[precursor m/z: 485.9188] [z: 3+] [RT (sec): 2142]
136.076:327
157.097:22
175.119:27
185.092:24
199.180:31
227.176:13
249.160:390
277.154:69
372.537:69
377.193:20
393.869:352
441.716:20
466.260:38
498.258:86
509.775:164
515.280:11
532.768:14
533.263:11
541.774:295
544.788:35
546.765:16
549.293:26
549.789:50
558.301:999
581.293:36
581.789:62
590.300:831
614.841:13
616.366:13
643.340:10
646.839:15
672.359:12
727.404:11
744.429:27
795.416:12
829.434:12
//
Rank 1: YLPSLEM[Oxidation]FRQR (prob. 99%)
Modified residues: oxidation on M7
Molecular formula: C65H102N18O18S
Calculated monoisotopic mass: 1454.7340 Da
Mass error: +0.4 ppm
Intensity explained: 92%
Bond coverage: 7 of 10
Order taken from the database: M7-Q10
Fragment ions: 136.076 [Y immonium]; 157.097 [int(PS-CO)]; 175.119 [y(1)]; 185.092 [int(PS)]; 249.160 [a(2)]; 277.154 [b(2)]; 377.193 [y(5)++]; 393.869 [y(9)+++]; 441.716 [y(6)++]; 466.260 [y(7)-CH4SO++]; 498.258 [y(7)++]; 509.775 [y(8)-CH4SO++]; 532.768 [y(8)-H2O++]; 533.263 [y(8)-NH3++]; 541.774 [y(8)++]; 558.301 [y(9)-CH4SO++]; 581.293 [y(9)-H2O++]; 581.789 [y(9)-NH3++]; 590.300 [y(9)++]; 614.841 [y(10)-CH4SO++]; 646.839 [y(10)++]

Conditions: MS2 spectra: HCD, acquired on Orbitrap Fusion ETD. The peptides are synthetic standards.